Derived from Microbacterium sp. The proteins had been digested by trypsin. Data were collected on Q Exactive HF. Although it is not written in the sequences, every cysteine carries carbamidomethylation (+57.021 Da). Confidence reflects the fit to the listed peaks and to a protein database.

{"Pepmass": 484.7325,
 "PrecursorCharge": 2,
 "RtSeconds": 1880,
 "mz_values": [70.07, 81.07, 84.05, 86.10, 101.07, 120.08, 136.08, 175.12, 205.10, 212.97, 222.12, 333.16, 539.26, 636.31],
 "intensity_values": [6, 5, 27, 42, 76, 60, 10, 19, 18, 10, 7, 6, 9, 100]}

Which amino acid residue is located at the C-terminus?
Arginine, written R.

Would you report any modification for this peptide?
No, there is none to report.

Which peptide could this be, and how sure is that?
FGQPSGGYR, probability 99%

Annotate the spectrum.
70.07: imm. P
84.05: imm. Q-17
101.07: imm. Q
120.08: imm. F
136.08: imm. Y
175.12: y1
205.10: b2
333.16: b3
539.26: y5
636.31: y6

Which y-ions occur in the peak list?
y1, y5 and y6.

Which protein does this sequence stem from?
DnaJ domain-containing protein (F6W70_00845, A0AAD3X2F8, Microbacterium maritypicum), residues 131 to 139; it is shared, with other genes numbering 1.